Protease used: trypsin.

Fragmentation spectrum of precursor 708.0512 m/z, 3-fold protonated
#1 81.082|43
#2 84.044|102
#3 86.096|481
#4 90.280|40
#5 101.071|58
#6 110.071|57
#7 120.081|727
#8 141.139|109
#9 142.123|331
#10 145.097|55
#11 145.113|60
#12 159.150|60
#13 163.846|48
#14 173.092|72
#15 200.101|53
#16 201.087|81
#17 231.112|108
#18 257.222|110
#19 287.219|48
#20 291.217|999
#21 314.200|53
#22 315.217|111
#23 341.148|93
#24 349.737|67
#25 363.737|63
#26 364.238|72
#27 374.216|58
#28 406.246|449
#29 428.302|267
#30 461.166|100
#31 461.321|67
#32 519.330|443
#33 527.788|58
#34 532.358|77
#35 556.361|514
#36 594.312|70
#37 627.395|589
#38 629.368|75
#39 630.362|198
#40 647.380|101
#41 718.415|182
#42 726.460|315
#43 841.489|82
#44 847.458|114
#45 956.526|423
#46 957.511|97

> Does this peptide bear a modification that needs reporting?
Yes, modified as follows: an iTRAQ 4-plex tag on the N-terminus and an iTRAQ 4-plex tag on K17.

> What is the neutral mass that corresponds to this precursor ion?
By the relation M = (m/z − 1.00728) × 3, M is 2121.132 Da.

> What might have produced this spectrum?
[iTRAQ4plex]-GLLQAVDDFTAEAQLDK[iTRAQ4plex] (0.99)

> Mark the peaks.
291.22 y1
406.25 y2
519.33 y3
647.38 y4
718.42 y5
847.46 y6
315.22 b2
428.30 b3
556.36 b4
627.40 b5
726.46 b6
841.49 b7
956.53 b8
629.37 y4-H2O
630.36 y4-NH3
287.22 a2
145.10 internal TA-CO
173.09 internal TA
201.09 internal AE
84.04 imm. E-H2O
86.10 imm. L/I
101.07 imm. Q
120.08 imm. F

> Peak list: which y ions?
y1, y2, y3, y4, y5 and y6.